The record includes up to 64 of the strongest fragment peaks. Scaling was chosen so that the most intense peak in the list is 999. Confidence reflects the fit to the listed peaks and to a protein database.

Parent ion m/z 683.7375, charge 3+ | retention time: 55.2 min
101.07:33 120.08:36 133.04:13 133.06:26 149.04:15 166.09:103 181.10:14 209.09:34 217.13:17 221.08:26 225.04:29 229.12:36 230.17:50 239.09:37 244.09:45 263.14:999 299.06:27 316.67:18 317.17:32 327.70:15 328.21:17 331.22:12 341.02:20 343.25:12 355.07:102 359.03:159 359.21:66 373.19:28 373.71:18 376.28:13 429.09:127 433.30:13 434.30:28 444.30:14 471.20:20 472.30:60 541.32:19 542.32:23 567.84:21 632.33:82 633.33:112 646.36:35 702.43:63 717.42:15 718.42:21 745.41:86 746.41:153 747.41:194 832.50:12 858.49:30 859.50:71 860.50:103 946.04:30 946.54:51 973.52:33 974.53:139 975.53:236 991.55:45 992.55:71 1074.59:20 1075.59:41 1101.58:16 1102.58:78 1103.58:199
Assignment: (tmt)-LSTDVGIPAGLVELGK(tmt) with a sodium ion in place of a proton (+21.982 Da); the site is not settled
Match confidence: very low, 25%
Next best: nothing close
Neutral mass: 2048.191 Da
Labelled peaks: 230.17 cleaved tag, 343.25 b1, 376.28 y1, 433.30 y2, 567.84 y9^2, 646.36 b4, 702.43 y12^2

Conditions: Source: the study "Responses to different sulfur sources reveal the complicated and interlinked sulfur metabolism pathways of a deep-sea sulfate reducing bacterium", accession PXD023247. Taxonomy: Oceanidesulfovibrio marinus. Experimental condition: run type: fraction series; strain: CS1; material: cells. Enzyme: trypsin. Which instrument and fragmentation? Q Exactive Plus and HCD.